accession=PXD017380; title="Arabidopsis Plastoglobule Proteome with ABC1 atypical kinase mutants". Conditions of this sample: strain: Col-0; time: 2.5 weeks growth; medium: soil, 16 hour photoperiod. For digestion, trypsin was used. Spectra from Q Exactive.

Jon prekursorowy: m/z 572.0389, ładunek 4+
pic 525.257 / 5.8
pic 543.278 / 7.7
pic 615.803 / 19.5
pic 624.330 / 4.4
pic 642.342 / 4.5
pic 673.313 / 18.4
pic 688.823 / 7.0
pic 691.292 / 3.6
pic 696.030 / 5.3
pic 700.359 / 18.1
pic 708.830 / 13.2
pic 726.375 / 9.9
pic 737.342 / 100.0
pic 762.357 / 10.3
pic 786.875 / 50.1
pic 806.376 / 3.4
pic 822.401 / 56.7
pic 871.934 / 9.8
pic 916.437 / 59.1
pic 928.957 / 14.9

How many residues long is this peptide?
The peptide has 21 residues.

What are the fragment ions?
737.342 = y13++, 916.437 = y7+, 822.401 = y15++, 786.875 = y14++, 615.803 = y10++, 673.313 = y11++, 928.957 = y17++, 708.830 = y12++, 871.934 = y16++, 543.278 = b5+, 525.257 = b5-H2O+, 642.342 = b6+, 624.330 = b6-H2O+, 691.292 = y5+

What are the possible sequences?
SEVLNVAVGADGEKPKEEEER
Probability correct: 99%

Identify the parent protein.
SWI/SNF complex subunit SWI3D (SWI3D, Q8VY05), residues 96 to 116 (other genes whose proteins hold it: 2).

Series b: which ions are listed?
b5 and b6.

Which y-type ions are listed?
y5, y7, y10, y11, y12, y13, y14, y15, y16 and y17.

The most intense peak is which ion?
The peak at m/z 737.342 belongs to y13++, i.e. the last 13 residues (GADGEKPKEEEER), charge 2+.